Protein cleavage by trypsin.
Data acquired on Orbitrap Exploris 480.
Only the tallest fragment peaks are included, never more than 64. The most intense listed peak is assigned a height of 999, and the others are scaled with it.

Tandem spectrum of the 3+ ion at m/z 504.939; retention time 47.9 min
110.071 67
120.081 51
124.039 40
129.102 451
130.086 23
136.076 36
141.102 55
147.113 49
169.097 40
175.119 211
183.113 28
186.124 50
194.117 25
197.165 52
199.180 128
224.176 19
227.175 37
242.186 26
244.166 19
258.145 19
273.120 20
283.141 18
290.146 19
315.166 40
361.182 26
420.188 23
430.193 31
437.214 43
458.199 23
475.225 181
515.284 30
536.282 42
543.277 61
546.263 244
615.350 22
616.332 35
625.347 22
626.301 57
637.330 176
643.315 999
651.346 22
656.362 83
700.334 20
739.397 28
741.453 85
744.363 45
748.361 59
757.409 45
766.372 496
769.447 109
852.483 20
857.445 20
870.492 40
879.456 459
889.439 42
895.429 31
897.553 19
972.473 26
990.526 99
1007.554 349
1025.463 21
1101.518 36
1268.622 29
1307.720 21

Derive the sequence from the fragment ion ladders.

Precursor (3+) at m/z 504.939: neutral mass 1511.795 Da.

With water plus a proton (19.018) as the starting point, the y ladder from the C-terminus reads:
y1 175.119: +156.101 = R
y2 290.146: +115.027 = D
y3 361.182: +71.036 = A
y4 475.225: +114.043 = N
y5 546.263: +71.038 = A
y6 643.315: +97.052 = P
y7 744.363: +101.048 = T
y8 857.445: +113.082 = L/I
y9 972.473: +115.028 = D
y10 1101.518: +129.045 = E
Intact peptide (MH+) less the final y ion: 411.28 = a stretch that the mass alone does not identify

b series, read from the N-terminus, beginning at a proton (1.007):
b2 227.175: +226.168 = a mass that would fit L/I + L/I
b(n) 656.362: +429.187 = a stretch that the mass alone does not identify
b(n) 769.447: +113.085 = L/I
b(n) 870.492: +101.045 = T

From b 227.175, y 1101.518 and the neutral mass: 185.12 = a gap that fits G + K (order open)

Together the steps give {226.168}{185.12}EDLTPANADR, with each open stretch written as its mass. L stands for leucine or isoleucine, which have the same mass.

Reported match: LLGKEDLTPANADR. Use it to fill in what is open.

226.168: LL, 226.168 by calculation
185.12: GK, 185.116 by calculation
The whole peptide comes to 1511.794 Da, against 1511.795 measured.

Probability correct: 99%
Fragment assignments: {"int. PA-CO": 141.102, "int. PA": 169.097, "y1": 175.119, "int. GK": 186.124, "a2": 199.180, "b2": 227.175, "int. KE": 258.145, "y2-NH3": 273.120, "int. PAN": 283.141, "y2": 290.146, "int. GKE": 315.166, "y3": 361.182, "int. GKED": 430.193, "y4-NH3": 458.199, "y4": 475.225, "y5": 546.263, "y6": 643.315, "b6": 656.362, "a7": 741.453, "y7": 744.363, "b7": 769.447, "b8-H2O": 852.483, "y8": 857.445, "b8": 870.492, "y9": 972.473, "y10": 1101.518, "y12-H2O": 1268.622}